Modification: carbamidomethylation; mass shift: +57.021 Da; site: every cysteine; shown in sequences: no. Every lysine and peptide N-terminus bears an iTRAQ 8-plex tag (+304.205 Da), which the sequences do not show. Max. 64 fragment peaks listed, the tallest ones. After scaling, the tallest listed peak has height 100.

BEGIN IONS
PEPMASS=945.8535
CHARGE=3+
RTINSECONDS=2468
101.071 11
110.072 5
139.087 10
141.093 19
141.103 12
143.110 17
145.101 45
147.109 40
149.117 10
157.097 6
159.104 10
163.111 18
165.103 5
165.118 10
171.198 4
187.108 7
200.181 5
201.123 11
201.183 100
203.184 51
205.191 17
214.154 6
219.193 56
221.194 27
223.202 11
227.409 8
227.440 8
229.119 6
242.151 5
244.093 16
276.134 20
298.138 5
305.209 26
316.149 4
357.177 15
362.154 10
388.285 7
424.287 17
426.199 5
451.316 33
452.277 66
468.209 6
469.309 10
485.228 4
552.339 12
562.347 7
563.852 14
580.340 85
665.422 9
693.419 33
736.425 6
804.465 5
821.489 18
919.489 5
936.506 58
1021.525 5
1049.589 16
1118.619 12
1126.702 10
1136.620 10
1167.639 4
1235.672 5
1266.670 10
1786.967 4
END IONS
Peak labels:
y1 +K: 451.316
y4 +NKE: 1126.702
y4^2+: 563.852
y7^2+ +TED: 736.425
y10 +SVE: 1786.967
b1 +F: 452.277
b2 +Q: 580.340
b3 +I: 693.419
b4 +Q: 821.489
b5 +D: 936.506
b6 +I: 1049.589
b7 +S: 1136.620
b8 +V: 1235.672
y2-18: 562.347
b4-17: 804.465
b5-17: 919.489
b7-18: 1118.619
a1: 424.287
a2: 552.339
a3: 665.422
internal-DIS-18: 298.138
internal-DIS: 316.149
internal-IQD: 357.177
Q immonium: 101.071
Candidate: FQIQDISVETEDNKEK
Confidence: confident, 99%
Modifications: only the fixed ones | Formula: C103[13C]21H203N30[15N]3O41 | Calculated mass: 2834.5430 Da | Precursor mass error: -1.5 ppm | Matched intensity: 41% | Bond coverage: 11 of 15 | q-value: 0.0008 | Neutral mass: 2834.539 Da | Order not fixed by the main ion series: T10-D12, N13-E15

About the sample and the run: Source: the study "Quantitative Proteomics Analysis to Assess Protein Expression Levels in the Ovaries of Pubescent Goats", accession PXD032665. Derived from Capra hircus. Recorded for this sample: strain: Anhui white goat; material: ovary; itraq mix: prepubertal and pubertal ovaries. Enzyme used for proteolysis: trypsin. Acquisition instrument: Q Exactive HF.